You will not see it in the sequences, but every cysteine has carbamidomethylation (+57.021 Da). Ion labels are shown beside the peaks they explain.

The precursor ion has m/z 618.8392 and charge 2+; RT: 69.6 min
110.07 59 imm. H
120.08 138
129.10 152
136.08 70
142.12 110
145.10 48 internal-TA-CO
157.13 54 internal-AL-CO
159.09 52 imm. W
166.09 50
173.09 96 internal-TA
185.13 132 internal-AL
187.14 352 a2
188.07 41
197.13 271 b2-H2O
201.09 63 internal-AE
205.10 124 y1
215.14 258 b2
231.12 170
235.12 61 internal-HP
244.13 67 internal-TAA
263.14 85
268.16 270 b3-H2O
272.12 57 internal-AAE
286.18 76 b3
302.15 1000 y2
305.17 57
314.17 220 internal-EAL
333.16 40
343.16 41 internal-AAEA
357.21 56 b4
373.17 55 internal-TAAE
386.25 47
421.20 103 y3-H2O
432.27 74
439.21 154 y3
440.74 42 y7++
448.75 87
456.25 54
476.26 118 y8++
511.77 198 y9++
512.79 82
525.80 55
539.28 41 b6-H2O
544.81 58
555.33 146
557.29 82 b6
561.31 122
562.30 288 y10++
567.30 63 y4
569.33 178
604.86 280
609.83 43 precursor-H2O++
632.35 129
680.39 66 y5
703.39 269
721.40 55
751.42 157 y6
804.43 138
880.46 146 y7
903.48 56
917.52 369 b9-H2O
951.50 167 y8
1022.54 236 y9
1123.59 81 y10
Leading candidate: ITAAEALKHPW - confident
Mods: none
Molecular formula: C58H89N15O15
Monoisotopic mass: 1235.6663 Da
Precursor mass error: -1.9 ppm
Backbone bonds with an ion: 10 of 10
From protein: Calcium/calmodulin-dependent protein kinase type II subunit alpha (CAMK2A, Q9UQM7)
Residues: 260-270
Measured neutral mass: 1235.664 Da
Termini: one end was not made by the enzyme
Order not shown by the fragments: none

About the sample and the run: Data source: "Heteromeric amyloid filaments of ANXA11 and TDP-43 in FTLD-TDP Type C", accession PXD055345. Species of origin: Homo sapiens. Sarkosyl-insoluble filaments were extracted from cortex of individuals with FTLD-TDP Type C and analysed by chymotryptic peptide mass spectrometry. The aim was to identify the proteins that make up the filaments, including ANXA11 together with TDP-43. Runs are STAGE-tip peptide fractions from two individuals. Conditions of this sample: material: prefrontal cortex, sarkosyl-insoluble filament extract; clinical group: FTLD-TDP type C; extract: sarkosyl-insoluble, chymotrypsin digest; fraction: 1. Protease for the digest: chymotrypsin. The spectra come from Q Exactive Plus, and fragmentation was by HCD.